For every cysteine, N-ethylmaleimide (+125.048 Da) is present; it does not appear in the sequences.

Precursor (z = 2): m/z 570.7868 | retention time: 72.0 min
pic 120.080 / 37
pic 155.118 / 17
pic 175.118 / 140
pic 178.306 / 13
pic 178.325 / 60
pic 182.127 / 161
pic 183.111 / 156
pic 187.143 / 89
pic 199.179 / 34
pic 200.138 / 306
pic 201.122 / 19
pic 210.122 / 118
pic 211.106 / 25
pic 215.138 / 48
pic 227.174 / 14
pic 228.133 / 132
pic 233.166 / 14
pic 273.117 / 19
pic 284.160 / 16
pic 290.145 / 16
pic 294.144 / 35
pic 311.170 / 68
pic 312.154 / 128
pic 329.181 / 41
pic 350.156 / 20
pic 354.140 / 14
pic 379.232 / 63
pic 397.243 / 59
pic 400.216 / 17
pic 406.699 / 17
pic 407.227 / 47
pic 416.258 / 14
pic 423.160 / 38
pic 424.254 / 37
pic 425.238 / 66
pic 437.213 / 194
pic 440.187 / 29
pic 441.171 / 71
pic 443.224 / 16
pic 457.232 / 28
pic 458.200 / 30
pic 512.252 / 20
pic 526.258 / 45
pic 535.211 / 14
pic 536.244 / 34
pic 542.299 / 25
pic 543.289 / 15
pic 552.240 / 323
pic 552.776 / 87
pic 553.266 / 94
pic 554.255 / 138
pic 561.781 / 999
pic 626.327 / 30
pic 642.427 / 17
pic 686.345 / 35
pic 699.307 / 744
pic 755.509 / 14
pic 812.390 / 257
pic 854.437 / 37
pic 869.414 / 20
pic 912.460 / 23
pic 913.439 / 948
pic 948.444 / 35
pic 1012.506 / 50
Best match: QVTLFDFDR - confident, 99%
Calculated mass: 1139.5611 Da | Share of listed intensity explained: 79% | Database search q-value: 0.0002 | Precursor neutral mass: 1139.559 Da | Residues whose order the peaks leave open: none
Assigned peaks:
m/z 120.080: immonium F
m/z 175.118: y1
m/z 183.111: internal-VT-H2O
m/z 187.143: internal-TL-CO
m/z 200.138: a2
m/z 201.122: internal-VT
m/z 210.122: b2-H2O
m/z 211.106: b2-NH3
m/z 215.138: internal-TL
m/z 228.133: b2
m/z 273.117: y2-NH3
m/z 290.145: y2
m/z 311.170: b3-H2O
m/z 312.154: b3-NH3
m/z 329.181: b3
m/z 350.156: y5²⁺
m/z 406.699: y6²⁺
m/z 424.254: b4-H2O
m/z 425.238: b4-NH3
m/z 437.213: y3
m/z 535.211: y4-NH3
m/z 552.240: y4
m/z 561.781: precursor-H2O²⁺
m/z 686.345: b6-H2O
m/z 699.307: y5
m/z 812.390: y6
m/z 913.439: y7
m/z 948.444: b8-H2O
m/z 1012.506: y8

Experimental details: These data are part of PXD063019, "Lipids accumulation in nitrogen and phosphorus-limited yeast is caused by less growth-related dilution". Species in the dataset: Yarrowia lipolytica and Rhodotorula toruloides. The sample: strain: IFO0880; material: cells; method: label-free data-dependent acquisition, Orbitrap Fusion Lumos. Protease used: trypsin. Fragmentation | HCD.